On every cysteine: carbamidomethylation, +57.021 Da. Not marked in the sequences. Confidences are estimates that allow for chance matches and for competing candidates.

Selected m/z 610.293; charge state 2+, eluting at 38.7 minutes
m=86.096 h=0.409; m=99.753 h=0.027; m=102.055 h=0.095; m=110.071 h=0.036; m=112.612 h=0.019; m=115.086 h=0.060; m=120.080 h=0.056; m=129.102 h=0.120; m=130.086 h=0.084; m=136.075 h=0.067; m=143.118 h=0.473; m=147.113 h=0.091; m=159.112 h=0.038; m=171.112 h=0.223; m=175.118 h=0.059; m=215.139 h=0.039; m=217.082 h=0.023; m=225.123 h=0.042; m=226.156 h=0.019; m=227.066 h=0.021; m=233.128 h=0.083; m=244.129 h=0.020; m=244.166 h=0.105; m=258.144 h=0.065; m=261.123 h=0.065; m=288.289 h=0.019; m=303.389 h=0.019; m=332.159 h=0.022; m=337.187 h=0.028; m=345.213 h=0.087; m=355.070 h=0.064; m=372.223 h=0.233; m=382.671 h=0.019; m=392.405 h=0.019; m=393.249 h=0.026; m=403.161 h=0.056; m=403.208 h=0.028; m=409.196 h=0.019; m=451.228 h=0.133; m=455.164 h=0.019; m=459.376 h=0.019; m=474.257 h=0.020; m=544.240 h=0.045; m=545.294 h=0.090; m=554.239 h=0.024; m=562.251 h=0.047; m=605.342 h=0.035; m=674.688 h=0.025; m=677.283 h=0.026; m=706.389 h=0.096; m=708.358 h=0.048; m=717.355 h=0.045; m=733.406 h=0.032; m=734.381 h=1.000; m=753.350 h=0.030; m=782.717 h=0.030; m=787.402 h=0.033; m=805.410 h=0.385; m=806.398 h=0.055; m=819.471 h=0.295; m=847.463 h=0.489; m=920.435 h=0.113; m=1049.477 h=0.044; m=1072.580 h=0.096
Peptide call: GLEDPYAETPK
Est. probability: 0.99
Mods: none
Molecular formula: C54H82N12O20
Calculated monoisotopic mass: 1218.5768 Da
Backbone bonds with an ion: 9 of 10
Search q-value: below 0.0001
Order taken from the database: G1-L2
Peak identities: 86.096 Imm-L/I, 102.055 Imm-E, 129.102 y(1)-H2O, 130.086 y(1)-NH3, 136.075 Imm-Y, 143.118 a(2), 147.113 y(1), 171.112 b(2), 226.156 y(2)-H2O, 244.166 y(2), 332.159 internal-PYA, 345.213 y(3), 403.208 y(7)++, 474.257 y(4), 545.294 y(5), 562.251 internal-PYAET, 708.358 y(6), 787.402 y(7)-H2O, 805.410 y(7), 920.435 y(8), 1049.477 y(9)

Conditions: Organism of origin: Schistosoma mansoni. Sample conditions: material: esophageal fragment of adult worm; time: adult, 45 days after mouse infection. The protease here was trypsin. Data acquired on Q Exactive HF.